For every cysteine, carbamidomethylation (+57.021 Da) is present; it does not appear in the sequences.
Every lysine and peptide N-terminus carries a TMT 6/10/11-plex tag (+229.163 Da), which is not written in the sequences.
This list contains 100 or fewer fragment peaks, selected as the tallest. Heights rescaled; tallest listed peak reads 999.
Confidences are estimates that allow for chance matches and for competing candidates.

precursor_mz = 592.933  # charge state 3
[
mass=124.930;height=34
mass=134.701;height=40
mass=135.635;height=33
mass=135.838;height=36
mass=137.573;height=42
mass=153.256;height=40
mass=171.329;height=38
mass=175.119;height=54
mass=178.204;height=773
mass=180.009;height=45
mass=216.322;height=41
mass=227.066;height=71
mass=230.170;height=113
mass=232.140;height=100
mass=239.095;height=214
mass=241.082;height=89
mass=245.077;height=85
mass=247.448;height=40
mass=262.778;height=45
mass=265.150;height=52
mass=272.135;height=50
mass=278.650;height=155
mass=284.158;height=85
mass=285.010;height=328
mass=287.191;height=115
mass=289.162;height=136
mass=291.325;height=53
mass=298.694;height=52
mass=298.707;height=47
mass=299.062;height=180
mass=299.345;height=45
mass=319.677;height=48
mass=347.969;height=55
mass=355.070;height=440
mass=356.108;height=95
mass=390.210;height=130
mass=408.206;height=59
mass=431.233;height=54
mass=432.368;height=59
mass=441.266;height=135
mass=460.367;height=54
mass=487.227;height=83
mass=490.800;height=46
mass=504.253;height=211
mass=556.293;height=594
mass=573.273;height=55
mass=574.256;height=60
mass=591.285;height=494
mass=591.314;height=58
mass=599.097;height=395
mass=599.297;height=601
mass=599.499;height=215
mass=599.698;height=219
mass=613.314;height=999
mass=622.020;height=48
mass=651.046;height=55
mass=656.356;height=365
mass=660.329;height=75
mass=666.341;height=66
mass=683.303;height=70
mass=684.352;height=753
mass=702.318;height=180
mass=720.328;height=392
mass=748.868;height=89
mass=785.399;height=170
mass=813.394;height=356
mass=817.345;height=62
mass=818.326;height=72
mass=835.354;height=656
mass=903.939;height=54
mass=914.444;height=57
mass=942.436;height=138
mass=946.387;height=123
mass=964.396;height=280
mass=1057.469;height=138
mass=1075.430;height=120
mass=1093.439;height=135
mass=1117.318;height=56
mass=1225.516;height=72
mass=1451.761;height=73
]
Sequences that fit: {"GPGDGAEEDESNTGGR": "high"}
Calculated monoisotopic mass: 1775.7761 Da | Bond coverage: 14 of 15 | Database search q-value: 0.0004 | Source protein: Cell cycle exit and neuronal differentiation protein 1 (Cend1, Q9JKC6) | Residues: 99-114 | Measured neutral mass: 1775.777 Da
Assigned peaks: 175.12 (y1), 232.14 (y2), 289.16 (y3), 390.21 (y4), 504.25 (y5), 591.29 (y6), 720.33 (y7), 835.35 (y8), 964.40 (y9), 1093.44 (y10), 287.19 (b1), 441.27 (b3), 556.29 (b4), 613.31 (b5), 684.35 (b6), 813.39 (b7), 942.44 (b8), 1057.47 (b9), 272.14 (y3-NH3), 487.23 (y5-NH3), 573.27 (y6-H2O), 574.26 (y6-NH3), 702.32 (y7-H2O), 817.35 (y8-H2O), 818.33 (y8-NH3), 946.39 (y9-H2O), 1075.43 (y10-H2O), 666.34 (b6-H2O), 656.36 (a6), 785.40 (a7), 914.44 (a8), 227.07 (internal ED-H2O), 245.08 (internal ED), 230.17 (tag ion)

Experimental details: Species sampled: Mus musculus. Sample conditions: run type: fraction series; material: liver; genotype: Hlcs floxed; time: 24 h fasted; tmt mix: eGFP-injected control and iCre-injected Hlcs liver knockout; fraction: 9. Cleavage enzyme: trypsin. Measured on Orbitrap Fusion Lumos (HCD).